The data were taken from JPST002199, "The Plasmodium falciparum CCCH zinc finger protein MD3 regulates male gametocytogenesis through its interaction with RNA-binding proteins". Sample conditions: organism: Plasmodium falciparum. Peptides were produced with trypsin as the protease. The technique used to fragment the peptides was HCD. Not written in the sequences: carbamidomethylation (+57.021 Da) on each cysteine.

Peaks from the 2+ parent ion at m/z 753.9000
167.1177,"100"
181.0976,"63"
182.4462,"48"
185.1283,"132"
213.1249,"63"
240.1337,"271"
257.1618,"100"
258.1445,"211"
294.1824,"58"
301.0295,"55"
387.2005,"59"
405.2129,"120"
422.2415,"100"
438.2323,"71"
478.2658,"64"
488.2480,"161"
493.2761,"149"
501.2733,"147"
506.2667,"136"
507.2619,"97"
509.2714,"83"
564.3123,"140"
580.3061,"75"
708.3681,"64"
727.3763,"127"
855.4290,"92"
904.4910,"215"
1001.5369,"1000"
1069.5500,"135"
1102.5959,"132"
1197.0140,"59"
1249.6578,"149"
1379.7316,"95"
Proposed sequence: KEFTPPVQAAYQK (98%)
PTMs: none; Elemental formula: C70H107N17O20; Calculated mass: 1505.7878 Da; Precursor mass error: -1.6 ppm; Backbone bonds with an ion: 8 of 12; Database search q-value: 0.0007; Order taken from the database: K1-E2, P6-V7, Y11-K13
What each peak is: 1001.5369 (y9); 240.1337 (b2-18); 904.4910 (y8); 258.1445 (b2); 488.2480 (b4-18); 493.2761 (int. PPVQA); 1249.6578 (y11); 501.2733 (y9^2); 564.3123 (int. PPVQAA); 506.2667 (b4); 1069.5500 (b10); 1102.5959 (y10); 405.2129 (b3); 422.2415 (int. PPVQ); 257.1618 (y2-18); 509.2714 (y4); 580.3061 (y5); 438.2323 (y3); 478.2658 (a4); 708.3681 (y6); 387.2005 (b3-18); 294.1824 (int. PPV)